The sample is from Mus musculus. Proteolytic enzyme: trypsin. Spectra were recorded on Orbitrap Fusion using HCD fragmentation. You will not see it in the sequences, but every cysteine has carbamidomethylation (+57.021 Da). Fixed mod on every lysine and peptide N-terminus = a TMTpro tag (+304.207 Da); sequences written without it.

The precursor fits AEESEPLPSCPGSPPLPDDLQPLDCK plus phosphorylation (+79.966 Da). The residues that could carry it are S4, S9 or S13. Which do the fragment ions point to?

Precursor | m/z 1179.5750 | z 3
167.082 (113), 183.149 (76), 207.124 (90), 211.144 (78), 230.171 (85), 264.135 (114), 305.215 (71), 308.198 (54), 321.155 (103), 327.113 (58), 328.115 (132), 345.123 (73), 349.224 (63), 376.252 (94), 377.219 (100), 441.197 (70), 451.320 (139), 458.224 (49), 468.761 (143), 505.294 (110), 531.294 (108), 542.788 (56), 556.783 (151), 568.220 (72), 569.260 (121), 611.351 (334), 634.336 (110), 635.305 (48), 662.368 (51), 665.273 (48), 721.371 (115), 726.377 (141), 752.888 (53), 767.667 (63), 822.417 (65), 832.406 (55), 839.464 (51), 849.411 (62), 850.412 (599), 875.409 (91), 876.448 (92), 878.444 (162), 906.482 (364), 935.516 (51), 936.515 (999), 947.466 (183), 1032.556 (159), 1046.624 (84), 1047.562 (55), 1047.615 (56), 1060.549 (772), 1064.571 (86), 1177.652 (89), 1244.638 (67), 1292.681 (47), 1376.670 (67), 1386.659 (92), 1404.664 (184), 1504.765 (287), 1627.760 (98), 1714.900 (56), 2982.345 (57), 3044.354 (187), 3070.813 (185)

S13, not S9, is consistent with b9 at 1244.638 and b10 at 1404.664. Evidence: b5 at 850.412, b7 at 1060.549 and b10 at 1404.664. Fits S13. Does not fit S4. AEESEPLPSCPGS[Phospho]PPLPDDLQPLDCK, with S13 as the site.

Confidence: near certain, 99%
Peak assignments: int(PL-CO) (183.149) | int(PL) (211.144) | intact tag (305.215) | int(PLP) (308.198) | int(PSC-H2O) (327.113) | int(PDD) (328.115) | int(PSC) (345.123) | b1 (376.252) | int(LPDD) (441.197) | y1 (451.320) | y5++ (468.761) | b2 (505.294) | int(PDDLQ) (569.260) | y2 (611.351) | b3 (634.336) | int(PPLPDD) (635.305) | b4 (721.371) | y3 (726.377) | y10++ (752.888) | a5 (822.417) | b5-H2O (832.406) | y4 (839.464) | b5 (850.412) | y13++ (906.482) | y5 (936.515) | b6 (947.466) | a7 (1032.556) | b7 (1060.549) | y6 (1064.571) | y7 (1177.652) | b9 (1244.638) | y8 (1292.681) | a10 (1376.670) | b10-H2O (1386.659) | b10 (1404.664) | y10 (1504.765) | b13-H3PO4 (1627.760) | y12 (1714.900)